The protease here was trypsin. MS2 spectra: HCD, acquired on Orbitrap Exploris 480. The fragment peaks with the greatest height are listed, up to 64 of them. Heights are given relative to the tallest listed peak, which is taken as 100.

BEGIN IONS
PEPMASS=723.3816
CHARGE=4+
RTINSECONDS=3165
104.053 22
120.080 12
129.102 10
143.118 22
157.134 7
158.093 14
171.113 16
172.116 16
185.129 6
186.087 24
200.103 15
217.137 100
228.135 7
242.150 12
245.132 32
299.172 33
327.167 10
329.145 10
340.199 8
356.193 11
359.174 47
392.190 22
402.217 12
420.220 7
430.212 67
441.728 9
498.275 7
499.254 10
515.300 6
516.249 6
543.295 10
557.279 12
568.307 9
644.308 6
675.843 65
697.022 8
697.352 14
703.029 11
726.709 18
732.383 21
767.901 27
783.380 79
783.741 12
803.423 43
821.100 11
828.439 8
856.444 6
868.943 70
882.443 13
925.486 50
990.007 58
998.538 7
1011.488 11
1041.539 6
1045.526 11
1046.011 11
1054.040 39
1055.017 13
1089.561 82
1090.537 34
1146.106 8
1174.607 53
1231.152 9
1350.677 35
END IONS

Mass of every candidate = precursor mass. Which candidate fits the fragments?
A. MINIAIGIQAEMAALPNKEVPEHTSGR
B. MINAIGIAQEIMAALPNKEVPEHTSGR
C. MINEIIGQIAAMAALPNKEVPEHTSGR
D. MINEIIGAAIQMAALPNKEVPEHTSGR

B fits best. Matched b and y ion counts: 19 for A, 28 for B, 15 for C and 15 for D.

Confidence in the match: 0.99
Fragment annotation: 104.053 (imm M), 143.118 (int. IG-CO), 157.134 (int. AI-CO), 158.093 (y1-NH3), 171.113 (int. IG), 185.129 (int. AI), 186.087 (int. NA), 200.103 (int. AQ), 217.137 (a2), 228.135 (int. IN), 242.150 (int. AIG), 245.132 (b2), 299.172 (int. INA), 329.145 (int. AQE), 340.199 (int. PNK), 356.193 (int. NAIG), 359.174 (b3), 392.190 (y7(2+)), 402.217 (a4), 420.220 (y4), 430.212 (b4), 441.728 (y8(2+)), 515.300 (a5), 543.295 (b5), 557.279 (y5), 568.307 (int. PNKEV), 675.843 (y12(2+)), 703.029 (y19(3+)), 726.709 (y20(3+)), 732.383 (y13(2+)), 767.901 (y14(2+)), 783.380 (y7), 803.423 (y15(2+)), 821.100 (y23(3+)), 868.943 (y16(2+)), 882.443 (y8), 925.486 (y17(2+)), 990.007 (y18(2+)), 1011.488 (y9), 1041.539 (b10), 1045.526 (y19-NH3(2+)), 1054.040 (y19(2+)), 1089.561 (y20(2+)), 1146.106 (y21(2+)), 1174.607 (y22(2+)), 1231.152 (y23(2+)), 1350.677 (y12)